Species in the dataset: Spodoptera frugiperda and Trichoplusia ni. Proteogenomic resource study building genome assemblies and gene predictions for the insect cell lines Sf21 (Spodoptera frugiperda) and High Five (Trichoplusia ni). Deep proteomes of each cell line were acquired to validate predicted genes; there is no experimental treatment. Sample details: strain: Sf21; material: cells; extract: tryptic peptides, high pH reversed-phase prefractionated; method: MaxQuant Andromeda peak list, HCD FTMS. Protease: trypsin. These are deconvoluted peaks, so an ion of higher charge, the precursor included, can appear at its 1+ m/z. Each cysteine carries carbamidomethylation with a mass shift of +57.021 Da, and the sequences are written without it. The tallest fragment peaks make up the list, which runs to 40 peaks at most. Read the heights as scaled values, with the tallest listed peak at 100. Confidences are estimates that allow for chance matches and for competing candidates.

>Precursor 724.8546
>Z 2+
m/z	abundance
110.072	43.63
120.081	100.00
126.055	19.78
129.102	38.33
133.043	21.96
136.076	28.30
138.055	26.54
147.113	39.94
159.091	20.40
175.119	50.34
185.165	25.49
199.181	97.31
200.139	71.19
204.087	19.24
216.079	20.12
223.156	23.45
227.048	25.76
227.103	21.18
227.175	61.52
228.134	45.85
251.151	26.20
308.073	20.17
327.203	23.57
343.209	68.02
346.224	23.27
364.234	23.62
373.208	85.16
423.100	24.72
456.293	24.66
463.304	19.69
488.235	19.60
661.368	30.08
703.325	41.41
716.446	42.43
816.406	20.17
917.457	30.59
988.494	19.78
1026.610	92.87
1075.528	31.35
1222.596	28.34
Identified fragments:
ion	m/z
Imm-F	120.081
a1	133.043
y1	175.119
b2	308.073
y3	343.209
b3	423.100
y4	456.293
y6	716.446
y9	1026.610
Possible peptides:
* CM[Oxidation]DPNVFIIPAR (0.99)
Calculated mass: 1447.6952 Da
Precursor mass error: -0.4 ppm
Backbone bonds with an ion: 6 of 11
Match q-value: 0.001
Specificity: one end was not made by the enzyme
Residues the ladder does not order: C1-M2, P4-V6, F7-I8, P10-A11